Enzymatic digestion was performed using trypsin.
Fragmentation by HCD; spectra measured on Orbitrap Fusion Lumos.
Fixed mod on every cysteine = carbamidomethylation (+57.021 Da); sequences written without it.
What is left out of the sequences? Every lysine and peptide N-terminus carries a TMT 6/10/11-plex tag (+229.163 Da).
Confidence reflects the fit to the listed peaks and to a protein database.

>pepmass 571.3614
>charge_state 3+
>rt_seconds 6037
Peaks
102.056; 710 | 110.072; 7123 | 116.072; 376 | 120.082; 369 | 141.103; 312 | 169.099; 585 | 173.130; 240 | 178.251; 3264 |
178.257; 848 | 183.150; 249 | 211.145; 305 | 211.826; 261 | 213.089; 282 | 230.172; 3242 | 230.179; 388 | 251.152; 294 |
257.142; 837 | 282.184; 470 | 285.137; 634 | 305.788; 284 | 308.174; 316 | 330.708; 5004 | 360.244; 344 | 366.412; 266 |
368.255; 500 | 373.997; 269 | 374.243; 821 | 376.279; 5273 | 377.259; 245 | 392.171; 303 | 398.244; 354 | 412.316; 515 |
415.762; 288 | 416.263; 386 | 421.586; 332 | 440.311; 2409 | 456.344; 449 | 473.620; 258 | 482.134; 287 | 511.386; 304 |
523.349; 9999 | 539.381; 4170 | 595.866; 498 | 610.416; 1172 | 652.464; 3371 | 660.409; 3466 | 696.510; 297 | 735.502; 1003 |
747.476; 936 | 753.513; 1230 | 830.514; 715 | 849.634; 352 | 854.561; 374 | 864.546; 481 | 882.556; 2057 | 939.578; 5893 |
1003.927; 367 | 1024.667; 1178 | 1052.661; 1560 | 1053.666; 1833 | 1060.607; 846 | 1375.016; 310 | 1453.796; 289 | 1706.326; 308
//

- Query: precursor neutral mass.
  Neutral mass = 3 × (m/z − 1.00728) = 1711.062 Da.

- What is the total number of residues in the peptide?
  Its length is 11 residues.

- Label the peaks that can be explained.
  102.056: imm(E), 110.072: imm(H), 120.082: imm(F), 230.172: intact tag, 251.152: LH internal, 257.142: HF-CO internal, 285.137: HF internal, 308.174: GLH internal, 330.708: y3++, 376.279: y1, 412.316: a2, 415.762: y5++, 440.311: b2, 511.386: a3, 523.349: y2, 539.381: b3, 652.464: b4, 660.409: y3, 735.502: b5-H2O, 753.513: b5, 830.514: y5, 854.561: a6, 864.546: b6-H2O, 882.556: b6, 939.578: b7, 1024.667: a8, 1052.661: b8, 1053.666: b8 isotope, 1060.607: y7

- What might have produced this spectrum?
  PIVLTEGLHFK
Certainty: very high

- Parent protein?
  Band 7 protein (Dhaf_0815, B8FWZ2), residues 56 to 66.

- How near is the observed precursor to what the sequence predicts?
  The theoretical m/z is 571.3552, which gives an error of +10.8 ppm.

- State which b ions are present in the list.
  b2, b3, b4, b5, b6, b7 and b8.

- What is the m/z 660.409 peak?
  At m/z 660.409 the ion is y3, which denotes the last 3 residues (HFK), charge 1+.